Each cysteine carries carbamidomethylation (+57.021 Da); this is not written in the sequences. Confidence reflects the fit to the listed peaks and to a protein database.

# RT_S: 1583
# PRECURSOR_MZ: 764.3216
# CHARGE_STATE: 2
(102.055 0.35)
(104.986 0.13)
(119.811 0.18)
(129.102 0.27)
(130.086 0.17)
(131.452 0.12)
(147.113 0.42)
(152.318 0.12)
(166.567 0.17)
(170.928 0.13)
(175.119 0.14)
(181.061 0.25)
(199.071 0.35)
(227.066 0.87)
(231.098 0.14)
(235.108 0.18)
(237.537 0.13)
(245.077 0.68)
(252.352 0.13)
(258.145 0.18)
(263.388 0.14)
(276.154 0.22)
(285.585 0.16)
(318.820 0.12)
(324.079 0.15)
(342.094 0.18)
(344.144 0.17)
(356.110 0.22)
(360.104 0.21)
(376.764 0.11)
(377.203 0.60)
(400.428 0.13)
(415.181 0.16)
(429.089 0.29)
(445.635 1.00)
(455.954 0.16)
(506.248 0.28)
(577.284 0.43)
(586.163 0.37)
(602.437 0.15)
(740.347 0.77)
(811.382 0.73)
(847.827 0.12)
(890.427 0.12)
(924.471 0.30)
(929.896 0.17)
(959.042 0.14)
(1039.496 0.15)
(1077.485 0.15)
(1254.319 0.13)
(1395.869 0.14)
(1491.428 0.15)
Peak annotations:
147.113 → y1
276.154 → y2
377.203 → y3
506.248 → y4
577.284 → y5
740.347 → y6
811.382 → y7
924.471 → y8
1039.496 → y9
245.077 → b2
129.102 → y1-H2O
130.086 → y1-NH3
258.145 → y2-H2O
227.066 → b2-H2O
356.110 → b3-H2O
586.163 → b5-H2O
102.055 → a1
231.098 → internal ET
235.108 → internal AY
342.094 → internal DED-H2O
344.144 → internal DDL
360.104 → internal DED
415.181 → internal DDLA
Assignment: EDEDDLAYAETEK
Probability: 99%
Theoretical neutral mass: 1526.6260 Da
Bond coverage: 10 of 12
Species: Homo sapiens
Neutral mass: 1526.629 Da

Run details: Species of origin: Homo sapiens. The experiment used HCD for fragmentation.